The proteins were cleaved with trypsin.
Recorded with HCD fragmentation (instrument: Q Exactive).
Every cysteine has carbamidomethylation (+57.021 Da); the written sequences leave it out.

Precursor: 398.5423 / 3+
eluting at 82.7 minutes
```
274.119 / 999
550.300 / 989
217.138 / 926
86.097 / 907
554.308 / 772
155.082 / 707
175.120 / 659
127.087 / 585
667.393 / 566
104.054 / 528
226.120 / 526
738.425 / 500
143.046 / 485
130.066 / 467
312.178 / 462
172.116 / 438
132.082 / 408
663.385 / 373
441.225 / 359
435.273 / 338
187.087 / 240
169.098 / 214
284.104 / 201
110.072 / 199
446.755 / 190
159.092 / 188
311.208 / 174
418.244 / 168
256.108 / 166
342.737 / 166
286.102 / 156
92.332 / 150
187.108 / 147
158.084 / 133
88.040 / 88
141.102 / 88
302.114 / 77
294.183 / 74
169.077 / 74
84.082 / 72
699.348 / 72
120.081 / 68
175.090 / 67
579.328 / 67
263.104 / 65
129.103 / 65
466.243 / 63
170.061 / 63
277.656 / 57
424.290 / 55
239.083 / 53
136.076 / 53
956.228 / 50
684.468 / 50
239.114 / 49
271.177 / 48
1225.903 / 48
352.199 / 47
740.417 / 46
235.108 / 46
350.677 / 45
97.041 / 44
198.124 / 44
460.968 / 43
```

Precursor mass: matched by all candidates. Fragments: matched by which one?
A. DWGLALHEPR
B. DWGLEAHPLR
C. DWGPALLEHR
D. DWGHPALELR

It's C: DWGPALLEHR. How many b and y ions does each candidate match? 4 for A, 4 for B, 10 for C and 4 for D.

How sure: firm, 99%
Fragment assignments: a2 at 274.119; imm L/I at 86.097; y4 at 554.308; y1 at 175.120; y5 at 667.393; GPA internal at 226.120; y6 at 738.425; y2 at 312.178; y3 at 441.225; b2-H2O at 284.104; imm H at 110.072; y8 2+ at 446.755; imm W at 159.092; y7 2+ at 418.244; a1 at 88.040; b2 at 302.114; y4 2+ at 277.656